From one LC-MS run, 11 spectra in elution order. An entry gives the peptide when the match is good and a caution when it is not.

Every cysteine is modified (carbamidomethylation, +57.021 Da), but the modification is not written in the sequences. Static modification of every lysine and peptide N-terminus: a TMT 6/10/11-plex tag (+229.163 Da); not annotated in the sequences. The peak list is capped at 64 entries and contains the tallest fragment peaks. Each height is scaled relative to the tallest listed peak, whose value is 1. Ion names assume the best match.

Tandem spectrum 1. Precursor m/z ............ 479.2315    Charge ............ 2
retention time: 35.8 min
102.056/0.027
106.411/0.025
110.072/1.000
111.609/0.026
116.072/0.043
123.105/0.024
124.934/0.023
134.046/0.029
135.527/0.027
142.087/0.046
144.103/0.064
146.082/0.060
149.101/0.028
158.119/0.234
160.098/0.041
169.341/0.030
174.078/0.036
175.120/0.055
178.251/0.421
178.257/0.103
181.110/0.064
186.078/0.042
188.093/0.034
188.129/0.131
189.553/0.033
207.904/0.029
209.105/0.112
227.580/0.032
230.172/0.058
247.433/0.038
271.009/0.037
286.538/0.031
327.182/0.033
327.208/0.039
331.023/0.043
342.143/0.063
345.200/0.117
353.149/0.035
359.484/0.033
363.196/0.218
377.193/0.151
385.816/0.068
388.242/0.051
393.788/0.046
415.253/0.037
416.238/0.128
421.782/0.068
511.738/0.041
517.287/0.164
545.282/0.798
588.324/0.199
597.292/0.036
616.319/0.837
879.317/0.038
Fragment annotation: 110.07 = H immonium; 616.32 = b4; 545.28 = b3; 588.32 = a4; 517.29 = a3; 377.19 = b5++; 416.24 = b2; 345.20 = b1; 209.11 = AH internal; 181.11 = AH-CO internal; 342.14 = y3; 230.17 = intact tag; 388.24 = a2; 134.05 = y1; 102.06 = E immonium
Ranked matches:
1. DAEAHAD: good
Formula: C36[13C]4H61N10[15N]O16; Precursor error: +8.6 ppm; Source protein: Chaperone protein DnaK (dnaK, B8FUN4); Species: Desulfitobacterium hafniense

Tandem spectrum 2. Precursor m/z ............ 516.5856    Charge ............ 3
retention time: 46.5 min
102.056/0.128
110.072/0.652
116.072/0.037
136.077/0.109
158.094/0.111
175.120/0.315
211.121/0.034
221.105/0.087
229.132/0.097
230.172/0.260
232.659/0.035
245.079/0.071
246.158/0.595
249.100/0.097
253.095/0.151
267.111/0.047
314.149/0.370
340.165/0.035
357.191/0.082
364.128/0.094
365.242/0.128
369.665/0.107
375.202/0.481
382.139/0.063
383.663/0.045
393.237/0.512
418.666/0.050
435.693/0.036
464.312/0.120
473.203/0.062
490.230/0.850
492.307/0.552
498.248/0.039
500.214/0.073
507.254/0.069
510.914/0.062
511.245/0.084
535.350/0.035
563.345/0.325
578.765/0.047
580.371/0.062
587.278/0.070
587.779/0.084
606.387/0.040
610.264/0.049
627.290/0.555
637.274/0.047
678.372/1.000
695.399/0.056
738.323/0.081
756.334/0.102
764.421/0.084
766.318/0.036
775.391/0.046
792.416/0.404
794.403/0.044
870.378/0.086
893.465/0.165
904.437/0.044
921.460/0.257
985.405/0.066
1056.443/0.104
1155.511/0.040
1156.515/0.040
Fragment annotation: 678.37 = b4; 490.23 = y4; 110.07 = H immonium; 246.16 = y2; 627.29 = y5; 492.31 = b2; 393.24 = b1; 375.20 = y3; 792.42 = b5; 314.15 = y5++; 563.35 = b3; 175.12 = y1; 230.17 = intact tag; 921.46 = b6; 893.47 = a6; 253.10 = HD internal; 102.06 = E immonium; 365.24 = a1; 464.31 = a2; 158.09 = y1-NH3; 136.08 = Y immonium; 369.67 = y6-H2O++; 1056.44 = y9; 756.33 = y6; 249.10 = EH-H2O internal; 229.13 = y2-NH3; 364.13 = EHD-H2O internal; 870.38 = y7; 764.42 = a5; 511.25 = precursor-NH3+++ M+1; 587.78 = b8++ M+1; 357.19 = y3-H2O; 738.32 = y6-H2O; 245.08 = DE internal; 587.28 = b8++; 985.41 = y8; 382.14 = EHD internal; 473.20 = y4-NH3; 510.91 = precursor-NH3+++; 610.26 = y5-NH3; 578.77 = b8-NH3++; 267.11 = EH internal; 775.39 = b5-NH3; 904.44 = b6-NH3; 1156.52 = b8-NH3; 1155.51 = y10; 435.69 = y7++; 535.35 = a3
Ranked matches:
1. YVADNEHDEAR: firm
Formula: C62[13C]4H99N18[15N]O24; Precursor error: +8.7 ppm; Source protein: ATP-dependent DNA helicase (Dhaf_1514, B8FP41); Species: Desulfitobacterium hafniense

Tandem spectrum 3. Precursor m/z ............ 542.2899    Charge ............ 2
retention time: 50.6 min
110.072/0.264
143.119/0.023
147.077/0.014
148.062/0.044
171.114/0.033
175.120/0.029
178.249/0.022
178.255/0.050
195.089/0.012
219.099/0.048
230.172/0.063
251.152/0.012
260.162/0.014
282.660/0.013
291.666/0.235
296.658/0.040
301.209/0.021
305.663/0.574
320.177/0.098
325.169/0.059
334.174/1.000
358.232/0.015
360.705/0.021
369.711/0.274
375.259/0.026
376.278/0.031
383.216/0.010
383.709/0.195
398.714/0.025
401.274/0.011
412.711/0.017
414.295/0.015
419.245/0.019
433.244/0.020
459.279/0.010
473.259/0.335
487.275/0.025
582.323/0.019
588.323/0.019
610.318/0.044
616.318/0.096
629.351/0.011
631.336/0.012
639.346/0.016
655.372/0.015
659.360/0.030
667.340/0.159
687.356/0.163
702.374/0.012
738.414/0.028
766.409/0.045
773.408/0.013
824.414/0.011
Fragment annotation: 110.07 = H immonium; 687.36 = b5; 616.32 = b4; 230.17 = intact tag; 659.36 = a5; 487.28 = b3; 588.32 = a4; 412.71 = b6++; 358.23 = b2; 147.08 = y1; 260.16 = y2; 824.41 = b6; 459.28 = a3
Ranked matches:
1. GAEEAHLQ: fair

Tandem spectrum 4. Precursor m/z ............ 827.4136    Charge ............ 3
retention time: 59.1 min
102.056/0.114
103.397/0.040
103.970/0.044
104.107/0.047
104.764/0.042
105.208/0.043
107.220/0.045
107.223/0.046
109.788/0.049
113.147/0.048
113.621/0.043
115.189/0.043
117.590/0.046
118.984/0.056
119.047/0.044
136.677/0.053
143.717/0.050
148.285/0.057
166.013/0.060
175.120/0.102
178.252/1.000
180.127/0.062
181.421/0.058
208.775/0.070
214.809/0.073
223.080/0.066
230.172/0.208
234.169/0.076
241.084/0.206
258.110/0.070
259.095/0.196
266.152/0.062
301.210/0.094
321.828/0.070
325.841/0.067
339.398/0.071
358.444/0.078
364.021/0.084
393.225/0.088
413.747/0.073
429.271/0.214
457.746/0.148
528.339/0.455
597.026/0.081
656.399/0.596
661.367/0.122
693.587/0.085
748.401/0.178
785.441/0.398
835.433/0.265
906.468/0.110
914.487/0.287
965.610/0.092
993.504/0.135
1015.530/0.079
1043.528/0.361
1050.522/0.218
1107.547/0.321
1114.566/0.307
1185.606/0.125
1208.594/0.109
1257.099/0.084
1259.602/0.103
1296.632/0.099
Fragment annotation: 656.40 = b4; 528.34 = b3; 785.44 = b5; 1043.53 = b7; 1107.55 = y13; 1114.57 = b8; 914.49 = b6; 835.43 = y9; 1050.52 = y12; 429.27 = b2; 230.17 = intact tag; 241.08 = EE-H2O internal; 259.10 = EE internal; 748.40 = y8; 993.50 = y11; 1185.61 = b9; 661.37 = y7; 102.06 = E immonium; 906.47 = y10; 1208.59 = y14; 175.12 = y1; 301.21 = b1; 1015.53 = a7; 258.11 = QE internal
Ranked matches:
1. AQVQEEEAASTGGSASSGTAVGTR: firm
Formula: C96[13C]4H167N30[15N]O42; Precursor error: +8.1 ppm; Source protein: ABC transporter related (Dhaf_2470, B8FU84); Species: Desulfitobacterium hafniense

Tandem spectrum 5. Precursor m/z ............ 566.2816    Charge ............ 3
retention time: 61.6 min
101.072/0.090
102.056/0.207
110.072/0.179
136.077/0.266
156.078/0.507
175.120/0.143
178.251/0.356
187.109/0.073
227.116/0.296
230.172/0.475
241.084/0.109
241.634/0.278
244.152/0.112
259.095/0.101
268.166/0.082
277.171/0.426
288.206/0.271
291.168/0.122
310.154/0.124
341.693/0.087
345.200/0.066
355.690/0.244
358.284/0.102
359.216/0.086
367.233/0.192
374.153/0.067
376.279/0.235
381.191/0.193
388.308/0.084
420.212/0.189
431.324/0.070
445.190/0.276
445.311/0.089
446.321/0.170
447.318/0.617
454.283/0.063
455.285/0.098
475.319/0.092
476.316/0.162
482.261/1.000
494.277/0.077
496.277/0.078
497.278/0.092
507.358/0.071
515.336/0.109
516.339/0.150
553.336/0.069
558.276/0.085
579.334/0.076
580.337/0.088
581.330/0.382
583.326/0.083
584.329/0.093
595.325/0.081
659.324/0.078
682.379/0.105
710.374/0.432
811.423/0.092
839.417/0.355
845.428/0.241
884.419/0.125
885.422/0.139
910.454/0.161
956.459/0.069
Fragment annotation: 482.26 = b2; 156.08 = y1; 230.17 = intact tag; 710.37 = b4; 581.33 = b3; 839.42 = b5; 227.12 = y2; 241.63 = b2++; 445.19 = y4; 355.69 = b4++; 102.06 = E immonium; 381.19 = y4-CH4SO; 367.23 = b1; 420.21 = b5++; 110.07 = H immonium; 910.45 = b6; 310.15 = y3-CH4SO; 291.17 = b3++; 241.08 = EE-H2O internal; 682.38 = a4; 259.10 = EE internal; 811.42 = a5; 101.07 = Q immonium; 558.28 = y5; 595.33 = y6-CH4SO; 659.32 = y6; 494.28 = y5-CH4SO; 553.34 = a3; 374.15 = y3
Ranked matches:
1. HDVEEAQTLAM(+15.99)AH: firm
Formula: C68[13C]4H114N19[15N]O25S; Precursor error: +8.3 ppm; Source protein: Transcriptional regulator, GntR family (Dhaf_0088, B8FY52); Species: Desulfitobacterium hafniense

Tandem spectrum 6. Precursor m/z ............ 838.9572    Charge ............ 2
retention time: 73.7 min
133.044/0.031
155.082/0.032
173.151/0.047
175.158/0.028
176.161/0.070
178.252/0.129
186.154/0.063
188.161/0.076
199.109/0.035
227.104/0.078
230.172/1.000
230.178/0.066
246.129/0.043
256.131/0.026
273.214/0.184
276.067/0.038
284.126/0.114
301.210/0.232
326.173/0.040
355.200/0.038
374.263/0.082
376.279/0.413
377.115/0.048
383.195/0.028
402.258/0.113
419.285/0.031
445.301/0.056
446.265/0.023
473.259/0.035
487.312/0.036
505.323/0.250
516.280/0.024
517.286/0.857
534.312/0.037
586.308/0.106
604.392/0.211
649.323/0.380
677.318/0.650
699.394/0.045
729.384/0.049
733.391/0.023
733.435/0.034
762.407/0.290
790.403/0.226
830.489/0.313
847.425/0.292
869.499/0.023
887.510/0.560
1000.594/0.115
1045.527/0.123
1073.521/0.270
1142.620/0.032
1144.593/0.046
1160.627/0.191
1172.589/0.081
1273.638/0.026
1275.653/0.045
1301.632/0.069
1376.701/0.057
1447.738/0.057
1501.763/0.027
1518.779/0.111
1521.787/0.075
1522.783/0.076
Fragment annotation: 230.17 = intact tag; 517.29 = b3; 677.32 = b4; 887.51 = y6; 376.28 = y1; 649.32 = a4; 830.49 = y5; 847.43 = b6; 762.41 = a5; 1073.52 = b8; 505.32 = y2; 301.21 = b1; 790.40 = b5; 604.39 = y3; 1160.63 = y8; 273.21 = a1; 1045.53 = a8; 1000.59 = y7; 284.13 = GPE internal; 402.26 = b2; 374.26 = a2; 1172.59 = b9; 227.10 = PE internal; 1301.63 = b10; 1376.70 = y10; 377.12 = TDC internal; 1144.59 = a9; 1275.65 = y9; 326.17 = PEV internal; 276.07 = DC internal; 487.31 = y2-H2O; 199.11 = PE-CO internal; 733.44 = y4; 155.08 = GP internal; 1142.62 = y8-H2O; 133.04 = C(cam) immonium; 383.20 = GPEV internal; 1273.64 = a10; 869.50 = y6-H2O
Ranked matches:
1. ATDCIGPEVEK: firm
Formula: C66[13C]8H123N15[15N]2O24S; Precursor error: +8.5 ppm; Source protein: Phosphoglycerate kinase (pgk, B8FXW2); Species: Desulfitobacterium hafniense

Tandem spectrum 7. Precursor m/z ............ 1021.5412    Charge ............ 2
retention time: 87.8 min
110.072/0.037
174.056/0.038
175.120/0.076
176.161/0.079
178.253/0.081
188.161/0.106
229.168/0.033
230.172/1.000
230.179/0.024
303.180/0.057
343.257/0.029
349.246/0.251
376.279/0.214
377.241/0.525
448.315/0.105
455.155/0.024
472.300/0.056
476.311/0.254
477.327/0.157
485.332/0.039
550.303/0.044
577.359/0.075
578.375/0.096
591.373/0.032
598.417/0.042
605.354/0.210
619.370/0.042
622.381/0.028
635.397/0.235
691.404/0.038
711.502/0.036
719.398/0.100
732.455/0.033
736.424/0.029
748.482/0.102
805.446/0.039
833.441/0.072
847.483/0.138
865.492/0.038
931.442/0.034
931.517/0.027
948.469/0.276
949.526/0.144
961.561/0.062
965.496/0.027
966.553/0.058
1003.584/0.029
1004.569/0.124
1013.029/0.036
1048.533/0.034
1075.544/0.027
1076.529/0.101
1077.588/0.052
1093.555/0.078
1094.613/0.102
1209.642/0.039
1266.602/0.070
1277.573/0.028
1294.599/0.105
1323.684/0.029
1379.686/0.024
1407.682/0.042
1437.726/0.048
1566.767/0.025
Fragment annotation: 230.17 = intact tag; 377.24 = b1; 948.47 = b6; 476.31 = b2; 349.25 = a1; 635.40 = y4; 376.28 = y1; 605.35 = b3; 477.33 = y2; 949.53 = y6-NH3; 1294.60 = b8; 448.32 = a2; 748.48 = y5; 1094.61 = y7; 1076.53 = b7; 719.40 = b4; 578.38 = y3; 577.36 = a3; 833.44 = b5; 1266.60 = a8; 966.55 = y6; 1077.59 = y7-NH3; 1437.73 = y10; 1407.68 = b9; 1209.64 = y8; 805.45 = a5; 691.40 = a4; 1013.03 = precursor-NH3++; 1048.53 = a7; 931.44 = b6-NH3; 1323.68 = y9; 1277.57 = b8-NH3; 1566.77 = y11; 1379.69 = a9
Ranked matches:
1. FVENNDQW(+31.99)LGTTK: good
Formula: C85[13C]8H142N20[15N]2O29; Precursor error: +7.7 ppm; Source protein: 3-chloro-4-hydroxyphenylacetate reductive dehalogenase (cprA, P81594); Species: Desulfitobacterium hafniense

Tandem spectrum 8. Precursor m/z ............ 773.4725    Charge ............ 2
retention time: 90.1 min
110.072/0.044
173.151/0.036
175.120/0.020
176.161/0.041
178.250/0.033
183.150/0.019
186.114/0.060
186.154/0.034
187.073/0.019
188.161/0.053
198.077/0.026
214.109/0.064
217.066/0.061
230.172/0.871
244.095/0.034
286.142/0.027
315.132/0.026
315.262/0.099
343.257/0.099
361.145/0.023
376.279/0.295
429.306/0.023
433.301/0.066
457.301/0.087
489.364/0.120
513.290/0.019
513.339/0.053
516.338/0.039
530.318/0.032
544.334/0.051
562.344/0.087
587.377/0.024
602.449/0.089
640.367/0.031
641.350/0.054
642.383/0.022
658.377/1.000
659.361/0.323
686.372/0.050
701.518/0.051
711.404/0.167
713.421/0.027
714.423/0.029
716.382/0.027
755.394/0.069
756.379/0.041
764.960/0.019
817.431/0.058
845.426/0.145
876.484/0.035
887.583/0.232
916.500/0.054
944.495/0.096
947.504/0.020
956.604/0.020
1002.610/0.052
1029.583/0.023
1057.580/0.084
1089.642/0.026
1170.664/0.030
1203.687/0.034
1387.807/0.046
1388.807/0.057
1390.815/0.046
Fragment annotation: 230.17 = intact tag; 659.36 = b4; 376.28 = y1; 887.58 = y6; 845.43 = b6; 489.36 = y2; 343.26 = b1; 315.26 = a1; 944.50 = b7; 602.45 = y3; 457.30 = b2; 1057.58 = b8; 817.43 = a6; 916.50 = a7; 641.35 = b4-H2O; 1002.61 = y7; 544.33 = b3; 701.52 = y4; 516.34 = a3; 1203.69 = y9; 1170.66 = b9; 286.14 = GEV internal; 716.38 = b5; 1089.64 = y8; 1029.58 = a8; 429.31 = a2; 764.96 = precursor-NH3++
Ranked matches:
1. LNSN(+0.98)GEVLLK: firm
Formula: C63[13C]8H122N14[15N]2O21; Precursor error: +8.1 ppm; Source protein: GerMN domain-containing protein (Dhaf_0896, B8FY72); Species: Desulfitobacterium hafniense

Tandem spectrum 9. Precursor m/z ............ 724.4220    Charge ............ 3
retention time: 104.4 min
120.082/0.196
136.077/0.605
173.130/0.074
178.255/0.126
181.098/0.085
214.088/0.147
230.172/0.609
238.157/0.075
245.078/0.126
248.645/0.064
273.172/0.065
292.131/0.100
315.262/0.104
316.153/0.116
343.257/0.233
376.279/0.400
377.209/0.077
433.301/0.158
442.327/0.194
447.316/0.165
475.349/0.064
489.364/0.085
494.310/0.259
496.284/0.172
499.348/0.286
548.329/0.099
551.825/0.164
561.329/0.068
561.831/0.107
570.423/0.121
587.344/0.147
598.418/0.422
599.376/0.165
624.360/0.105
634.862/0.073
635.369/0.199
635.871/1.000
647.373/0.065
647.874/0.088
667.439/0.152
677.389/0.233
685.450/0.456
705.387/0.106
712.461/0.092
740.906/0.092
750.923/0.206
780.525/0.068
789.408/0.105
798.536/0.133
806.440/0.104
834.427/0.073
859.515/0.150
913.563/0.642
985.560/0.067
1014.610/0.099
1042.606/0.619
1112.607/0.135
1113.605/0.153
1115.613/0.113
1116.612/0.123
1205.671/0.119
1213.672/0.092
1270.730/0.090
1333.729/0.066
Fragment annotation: 230.17 = intact tag; 376.28 = y1; 599.38 = b4; 433.30 = y2; 859.52 = y6; 548.33 = y3; 712.46 = b5; 1213.67 = b10; 985.56 = b8
Ranked matches:
1. VQAALGSELDVPTLDGK: good
Formula: C90[13C]8H165N21[15N]2O31; Precursor error: +8.8 ppm; Source protein: Chaperone protein DnaJ (dnaJ, B8FUN3); Species: Desulfitobacterium hafniense

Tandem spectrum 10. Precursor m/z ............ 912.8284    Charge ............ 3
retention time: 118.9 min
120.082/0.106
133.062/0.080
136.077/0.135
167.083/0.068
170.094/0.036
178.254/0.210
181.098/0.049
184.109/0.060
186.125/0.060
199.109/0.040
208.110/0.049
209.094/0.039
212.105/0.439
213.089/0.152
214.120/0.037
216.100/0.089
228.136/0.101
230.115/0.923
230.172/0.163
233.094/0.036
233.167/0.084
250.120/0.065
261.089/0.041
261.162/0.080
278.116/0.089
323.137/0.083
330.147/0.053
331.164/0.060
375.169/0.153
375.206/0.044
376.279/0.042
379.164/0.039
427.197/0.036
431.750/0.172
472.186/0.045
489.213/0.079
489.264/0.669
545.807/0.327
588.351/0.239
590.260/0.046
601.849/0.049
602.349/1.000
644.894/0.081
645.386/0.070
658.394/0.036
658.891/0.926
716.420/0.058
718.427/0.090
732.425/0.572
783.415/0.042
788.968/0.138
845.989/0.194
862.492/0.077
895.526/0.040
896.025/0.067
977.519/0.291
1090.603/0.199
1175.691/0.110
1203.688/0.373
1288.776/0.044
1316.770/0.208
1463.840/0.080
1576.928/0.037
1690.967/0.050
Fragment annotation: 602.35 = b6++; 658.89 = b7++; 230.12 = y2; 489.26 = b4++; 732.43 = b8++; 212.11 = y2-H2O; 1203.69 = b6; 545.81 = b5++; 977.52 = b4; 1316.77 = b7; 1090.60 = b5; 845.99 = b10++; 431.75 = b3++; 230.17 = intact tag; 375.17 = PNY internal; 213.09 = y2-NH3; 788.97 = b9++; 136.08 = Y immonium; 1175.69 = a6; 120.08 = F immonium; 228.14 = LN internal; 278.12 = NY internal; 216.10 = NT internal; 233.17 = IF-CO internal; 261.16 = IF internal; 133.06 = y1; 1463.84 = b8; 489.21 = PNYN internal; 862.49 = b3; 896.03 = b11++ M+1; 250.12 = NY-CO internal; 186.13 = NV-CO internal; 331.16 = y3; 1690.97 = b10; 181.10 = TP-H2O internal; 590.26 = y5-H2O; 1288.78 = a7; 375.21 = FLN internal; 199.11 = TP internal; 895.53 = b11++; 379.16 = YNT internal; 214.12 = NV internal; 1576.93 = b9; 427.20 = y4-H2O
Ranked matches:
1. CKDDLLIFLNVQPNYNTPN: firm
Formula: C117[13C]8H196N28[15N]2O36S; Precursor error: +10.1 ppm; Source protein: UspA domain protein (Dhaf_0870, B8FX47); Species: Desulfitobacterium hafniense

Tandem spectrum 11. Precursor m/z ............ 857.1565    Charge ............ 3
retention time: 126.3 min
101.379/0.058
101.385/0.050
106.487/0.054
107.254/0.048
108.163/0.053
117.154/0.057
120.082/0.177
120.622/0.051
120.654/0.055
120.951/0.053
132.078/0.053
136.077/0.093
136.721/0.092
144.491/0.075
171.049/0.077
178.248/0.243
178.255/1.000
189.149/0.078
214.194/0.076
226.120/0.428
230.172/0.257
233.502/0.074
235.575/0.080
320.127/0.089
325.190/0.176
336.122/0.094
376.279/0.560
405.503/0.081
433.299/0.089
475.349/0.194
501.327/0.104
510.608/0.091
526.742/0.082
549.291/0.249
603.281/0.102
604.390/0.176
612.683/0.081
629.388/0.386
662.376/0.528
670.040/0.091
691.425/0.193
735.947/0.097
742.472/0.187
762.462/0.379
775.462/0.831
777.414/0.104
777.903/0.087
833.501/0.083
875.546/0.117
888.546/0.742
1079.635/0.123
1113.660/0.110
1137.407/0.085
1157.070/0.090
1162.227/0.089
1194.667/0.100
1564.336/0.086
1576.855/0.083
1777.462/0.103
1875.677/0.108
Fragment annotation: 775.46 = b4; 888.55 = b5; 376.28 = y1; 662.38 = b3; 226.12 = PQ internal; 762.46 = y5; 230.17 = intact tag; 549.29 = b2; 475.35 = y2; 691.43 = y4; 120.08 = F immonium; 604.39 = y3; 325.19 = PQV internal; 1079.64 = y8; 875.55 = y6; 1113.66 = b7; 603.28 = PQVYD internal; 1194.67 = y9; 336.12 = YDG internal; 136.08 = Y immonium; 320.13 = DGF internal
Ranked matches:
1. EW(+3.99)LIIPQVYDGFIASEVK: good
Formula: C116[13C]8H191N23[15N]2O33; Precursor error: +9.0 ppm; Source protein: MazG family protein (Dhaf_0134, B8FZC0); Species: Desulfitobacterium hafniense

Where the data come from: Origin (species): Desulfitobacterium hafniense DCB-2. Recorded for this sample: strain: DCB-2; material: cells; extract: OFF-Gel peptide fraction; fraction: 01. Digest: trypsin. The mass spectrometer used was Orbitrap Fusion Lumos, with HCD as the fragmentation method.